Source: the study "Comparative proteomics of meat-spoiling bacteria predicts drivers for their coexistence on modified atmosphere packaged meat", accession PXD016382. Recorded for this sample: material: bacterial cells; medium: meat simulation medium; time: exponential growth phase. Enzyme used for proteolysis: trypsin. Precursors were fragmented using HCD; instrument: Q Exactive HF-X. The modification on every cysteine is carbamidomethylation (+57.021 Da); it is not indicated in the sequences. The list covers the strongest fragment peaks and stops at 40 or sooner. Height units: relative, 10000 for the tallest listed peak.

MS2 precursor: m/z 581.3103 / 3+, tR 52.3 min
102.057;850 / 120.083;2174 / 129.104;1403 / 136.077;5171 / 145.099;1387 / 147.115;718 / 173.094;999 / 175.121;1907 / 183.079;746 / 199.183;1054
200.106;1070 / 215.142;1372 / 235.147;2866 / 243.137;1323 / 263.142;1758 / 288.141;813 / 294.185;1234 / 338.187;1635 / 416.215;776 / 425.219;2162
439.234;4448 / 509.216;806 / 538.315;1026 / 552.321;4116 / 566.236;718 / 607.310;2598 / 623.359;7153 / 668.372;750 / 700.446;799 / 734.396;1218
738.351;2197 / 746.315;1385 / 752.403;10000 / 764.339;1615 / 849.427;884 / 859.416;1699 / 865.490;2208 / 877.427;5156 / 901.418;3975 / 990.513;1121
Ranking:
#1 AQDGHGPTLIEALTYR [99%]
Formula: C76H120N22O25; Calculated mass: 1740.8795 Da; Precursor mass error: +17.0 ppm; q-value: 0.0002; Protein match: Thiamine pyrophosphate-dependent dehydrogenase E1 component subunit alpha (RAK27_09520, A0AAW9K5G8); Protein positions: 232-247
Annotated peaks:
- 175.121: y1 +R
- 338.187: y2 +Y
- 439.234: y3 +T
- 552.321: y4 +L
- 623.359: y5 +A
- 752.403: y6 +E
- 865.490: y7 +I
- 200.106: b2 +AQ
- 509.216: b5 +DGH
- 566.236: b6 +G
- 764.339: b8 +PT
- 877.427: b9 +L
- 990.513: b10 +I
- 734.396: y6-H2O
- 183.079: b2-NH3
- 859.416: b9-H2O
- 849.427: a9
- 215.142: int TL
- 243.137: int IE
- 102.057: immonium E
- 136.077: immonium Y